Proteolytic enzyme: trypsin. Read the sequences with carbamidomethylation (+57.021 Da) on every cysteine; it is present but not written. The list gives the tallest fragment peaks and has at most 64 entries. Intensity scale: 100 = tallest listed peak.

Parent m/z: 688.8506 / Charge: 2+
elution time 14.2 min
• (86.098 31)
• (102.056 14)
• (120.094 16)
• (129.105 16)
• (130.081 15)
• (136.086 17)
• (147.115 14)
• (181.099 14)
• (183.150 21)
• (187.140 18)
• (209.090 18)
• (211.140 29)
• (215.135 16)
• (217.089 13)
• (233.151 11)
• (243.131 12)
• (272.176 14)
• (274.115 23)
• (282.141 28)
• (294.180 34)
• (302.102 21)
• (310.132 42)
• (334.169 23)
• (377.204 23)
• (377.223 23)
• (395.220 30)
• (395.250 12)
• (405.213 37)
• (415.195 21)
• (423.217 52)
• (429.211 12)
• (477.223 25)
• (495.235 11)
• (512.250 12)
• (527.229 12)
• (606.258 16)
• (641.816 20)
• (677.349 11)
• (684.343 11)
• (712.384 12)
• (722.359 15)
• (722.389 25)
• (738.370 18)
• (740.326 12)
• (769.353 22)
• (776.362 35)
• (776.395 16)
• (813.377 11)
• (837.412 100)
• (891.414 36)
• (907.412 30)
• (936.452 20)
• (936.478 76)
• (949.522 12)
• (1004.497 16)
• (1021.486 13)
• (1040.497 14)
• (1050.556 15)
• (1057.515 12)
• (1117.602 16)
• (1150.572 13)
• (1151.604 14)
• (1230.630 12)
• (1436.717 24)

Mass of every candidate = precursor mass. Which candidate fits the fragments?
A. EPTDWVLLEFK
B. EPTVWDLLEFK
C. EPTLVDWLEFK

Pick C, EPTLVDWLEFK. The b and y ions that match come to 3 for A, 3 for B and 6 for C.

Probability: 0.99
Assignments: 147.115 y1; 294.180 y2; 423.217 y3; 722.389 y5; 837.412 y6; 936.478 y7; 405.213 y3-18; 1230.630 y10-17; 209.090 b2-18; 102.056 a1; 415.195 internal DWL; 429.211 internal WLE; 86.098 Imm-L/I